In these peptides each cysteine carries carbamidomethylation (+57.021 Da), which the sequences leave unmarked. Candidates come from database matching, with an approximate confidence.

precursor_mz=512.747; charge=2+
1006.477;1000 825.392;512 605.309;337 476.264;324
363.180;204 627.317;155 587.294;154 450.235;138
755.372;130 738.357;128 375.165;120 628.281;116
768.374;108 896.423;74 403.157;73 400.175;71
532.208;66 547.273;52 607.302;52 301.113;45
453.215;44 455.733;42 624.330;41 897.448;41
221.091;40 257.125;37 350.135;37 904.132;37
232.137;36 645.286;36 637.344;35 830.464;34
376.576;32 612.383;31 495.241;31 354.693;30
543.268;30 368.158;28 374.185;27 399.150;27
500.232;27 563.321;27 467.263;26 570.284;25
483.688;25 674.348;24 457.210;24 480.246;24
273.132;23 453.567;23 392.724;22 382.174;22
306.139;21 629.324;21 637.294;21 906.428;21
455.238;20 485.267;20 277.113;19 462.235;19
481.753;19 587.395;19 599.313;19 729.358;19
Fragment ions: y2 at 232.137, y3 at 363.180, y4 at 476.264, y5 at 605.309, y6 at 768.374, y7 at 825.392, y8 at 896.423, b3 at 257.125, y5-H2O at 587.294, b4-NH3 at 403.157, b5-NH3 at 532.208, b6-NH3 at 645.286, internal-GYE at 350.135
First choice: QAGYELMGR
Probability correct: 0.99
Mods: none
Formula: C43H69N13O14S
Intensity explained: 39%
From protein: Protein GrpE (grpE, B8GXP4)
Neutral mass: 1023.479 Da

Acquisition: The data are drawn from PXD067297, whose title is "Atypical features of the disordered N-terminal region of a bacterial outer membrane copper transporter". The analysed material came from Caulobacter vibrioides NA1000. Recorded for this sample: strain: NA1000; medium: PYE. Protease for the digest: trypsin. The instrument used was timsTOF Pro.